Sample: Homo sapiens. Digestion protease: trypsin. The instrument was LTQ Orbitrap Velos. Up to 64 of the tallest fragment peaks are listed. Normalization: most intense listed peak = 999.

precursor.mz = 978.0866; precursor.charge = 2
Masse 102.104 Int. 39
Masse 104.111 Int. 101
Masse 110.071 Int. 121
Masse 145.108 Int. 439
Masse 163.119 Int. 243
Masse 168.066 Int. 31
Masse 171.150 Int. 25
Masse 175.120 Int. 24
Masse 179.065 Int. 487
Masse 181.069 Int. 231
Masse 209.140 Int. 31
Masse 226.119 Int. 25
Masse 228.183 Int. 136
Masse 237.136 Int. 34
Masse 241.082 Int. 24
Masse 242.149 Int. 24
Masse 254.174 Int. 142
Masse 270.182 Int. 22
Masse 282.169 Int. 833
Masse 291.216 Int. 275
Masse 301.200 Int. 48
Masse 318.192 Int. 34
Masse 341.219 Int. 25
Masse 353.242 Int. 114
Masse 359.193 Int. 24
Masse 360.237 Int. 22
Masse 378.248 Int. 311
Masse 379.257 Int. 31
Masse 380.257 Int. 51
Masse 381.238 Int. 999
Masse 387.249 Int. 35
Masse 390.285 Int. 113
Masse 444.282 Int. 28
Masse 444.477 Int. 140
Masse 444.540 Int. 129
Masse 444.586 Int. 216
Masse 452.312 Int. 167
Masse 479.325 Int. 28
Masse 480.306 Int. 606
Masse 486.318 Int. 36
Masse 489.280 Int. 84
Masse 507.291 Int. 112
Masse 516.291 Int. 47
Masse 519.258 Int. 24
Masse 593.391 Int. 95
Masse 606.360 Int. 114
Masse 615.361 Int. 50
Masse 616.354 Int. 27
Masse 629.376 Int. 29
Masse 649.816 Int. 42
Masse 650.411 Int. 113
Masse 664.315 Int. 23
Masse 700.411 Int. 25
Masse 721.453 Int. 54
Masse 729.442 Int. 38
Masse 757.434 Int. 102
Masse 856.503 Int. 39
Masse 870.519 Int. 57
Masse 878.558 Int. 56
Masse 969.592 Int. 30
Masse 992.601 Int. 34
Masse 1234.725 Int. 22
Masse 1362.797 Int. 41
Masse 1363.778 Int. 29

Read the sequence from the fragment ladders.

The precursor at m/z 978.0866, charge 2+, has a neutral mass of 1954.159 Da.

The y ions, taken from the C-terminus, build up from water plus a proton (19.018):
y1 291.216: +272.198 = K(+144.10)
y2 378.248: +87.032 = S
y3 507.291: +129.043 = E
y4 606.360: +99.069 = V
y5 878.558: +272.198 = K(+144.10)
y6 992.601: +114.043 = N
y8 1234.725: +242.124 = maybe E + L/I; order not shown
y 1362.797: +128.072 = maybe Q, or A + G; order not shown
Last y ion to whole peptide (MH+): 592.37 = residues left unassigned

Reading the b ions from the N-terminus, with a proton (1.007) as the start:
b1 282.169: +281.162 = H with the terminal +144.10
b2 381.238: +99.069 = V
b3 480.306: +99.068 = V
b4 593.391: +113.085 = L/I
b5 650.411: +57.020 = G
b6 721.453: +71.042 = A

From these steps alone: [iTRAQ4plex]-HVVLGA(242.124 Da)NK[iTRAQ4plex]VESK[iTRAQ4plex]. Leu and Ile weigh the same, so both are written L.

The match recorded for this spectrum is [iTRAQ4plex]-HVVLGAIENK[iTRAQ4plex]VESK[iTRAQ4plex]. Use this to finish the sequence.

The gap of 242.124 is IE, calculated 242.127.
The whole peptide comes to 1954.158 Da, against 1954.159 measured.

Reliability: firm
Fragment matches: [(381.238, "b2"), (282.169, "b1"), (480.306, "b3"), (145.108, "intact tag"), (378.248, "y2"), (291.216, "y1"), (452.312, "a3"), (254.174, "a1"), (110.071, "H immonium"), (606.360, "y4"), (353.242, "a2"), (650.411, "b5"), (507.291, "y3"), (593.391, "b4"), (489.280, "y3-H2O"), (878.558, "y5"), (721.453, "b6"), (615.361, "ENK[iTRAQ4plex]V internal"), (516.291, "ENK[iTRAQ4plex] internal"), (1362.797, "y10"), (486.318, "NK[iTRAQ4plex]V internal"), (387.249, "NK[iTRAQ4plex] internal"), (992.601, "y6"), (379.257, "y2 13C"), (629.376, "IENK[iTRAQ4plex] internal"), (1363.778, "y10 13C"), (341.219, "VLGA internal"), (242.149, "LGA internal"), (270.182, "VLG internal"), (360.237, "y2-H2O"), (1234.725, "y8")]